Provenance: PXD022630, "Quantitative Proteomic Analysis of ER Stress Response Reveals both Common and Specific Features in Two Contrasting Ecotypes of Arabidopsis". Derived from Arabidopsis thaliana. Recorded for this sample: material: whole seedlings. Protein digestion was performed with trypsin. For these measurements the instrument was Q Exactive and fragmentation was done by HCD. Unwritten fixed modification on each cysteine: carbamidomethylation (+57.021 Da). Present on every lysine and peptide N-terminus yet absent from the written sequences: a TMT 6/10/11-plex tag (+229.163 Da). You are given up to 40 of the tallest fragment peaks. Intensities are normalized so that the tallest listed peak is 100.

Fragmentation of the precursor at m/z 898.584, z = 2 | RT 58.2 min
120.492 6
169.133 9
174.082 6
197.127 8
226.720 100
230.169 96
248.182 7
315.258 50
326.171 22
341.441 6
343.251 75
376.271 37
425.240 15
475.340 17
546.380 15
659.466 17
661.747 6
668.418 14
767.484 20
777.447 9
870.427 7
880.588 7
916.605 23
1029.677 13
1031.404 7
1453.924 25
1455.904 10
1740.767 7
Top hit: IPVEVIGSILAVK, 99%
Elemental formula: C79[13C]8H152N16[15N]2O21; Calculated mass: 1795.1589 Da; Explained intensity: 73%; Cleavages seen: 8 of 12; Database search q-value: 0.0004
Ions assigned:
* 169.133 = internal-PV-CO
* 197.127 = internal-PV
* 230.169 = tag ion
* 315.258 = a1
* 326.171 = internal-PVE
* 343.251 = b1
* 376.271 = y1
* 425.240 = internal-PVEV
* 475.340 = y2
* 546.380 = y3
* 659.466 = y4
* 668.418 = b4
* 767.484 = b5
* 880.588 = b6
* 916.605 = y7
* 1029.677 = y8
* 1453.924 = y12